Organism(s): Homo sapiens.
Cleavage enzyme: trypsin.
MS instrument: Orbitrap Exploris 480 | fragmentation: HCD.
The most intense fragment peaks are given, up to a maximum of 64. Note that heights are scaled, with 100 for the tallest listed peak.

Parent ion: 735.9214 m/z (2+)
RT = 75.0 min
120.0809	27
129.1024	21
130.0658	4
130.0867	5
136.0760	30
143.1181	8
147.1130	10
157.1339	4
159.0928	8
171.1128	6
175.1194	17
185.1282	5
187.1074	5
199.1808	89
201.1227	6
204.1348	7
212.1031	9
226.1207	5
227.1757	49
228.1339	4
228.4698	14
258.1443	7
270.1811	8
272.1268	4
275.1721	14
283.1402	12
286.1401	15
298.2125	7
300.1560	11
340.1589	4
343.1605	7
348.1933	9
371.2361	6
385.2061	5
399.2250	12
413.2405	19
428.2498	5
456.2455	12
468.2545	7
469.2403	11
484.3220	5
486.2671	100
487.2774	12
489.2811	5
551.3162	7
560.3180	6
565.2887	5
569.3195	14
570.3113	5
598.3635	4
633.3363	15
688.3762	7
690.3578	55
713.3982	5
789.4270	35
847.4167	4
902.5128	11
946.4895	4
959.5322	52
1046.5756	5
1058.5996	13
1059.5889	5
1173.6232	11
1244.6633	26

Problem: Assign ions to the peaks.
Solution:
y1 +K	147.1130
y2 +G	204.1348
y3 +A	275.1721
y5 +PN	486.2671
y6 +F	633.3363
y7 +G	690.3578
y8 +V	789.4270
y9 +L	902.5128
y10 +G	959.5322
y11 +V	1058.5996
y12 +D	1173.6232
y13 +A	1244.6633
b2 +LI	227.1757
b3 +A	298.2125
b4 +D	413.2405
y1-H2O	129.1024
y1-NH3	130.0867
y2-NH3	187.1074
y3-NH3	258.1443
y5-NH3	469.2403
b6-H2O	551.3162
a2	199.1808
internal-GL-CO	143.1181
internal-IA-CO	157.1339
internal-GL	171.1128
internal-IA	185.1282
internal-PN	212.1031
internal-VGL	270.1811
internal-DVG	272.1268
internal-PNA	283.1402
internal-ADV	286.1401
internal-IAD	300.1560
internal-ADVG	343.1605
internal-DVGL	385.2061
internal-IADV	399.2250
imm(F)	120.0809

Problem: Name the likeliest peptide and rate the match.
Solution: LIADVGLVGFPNAGK [high, 99%]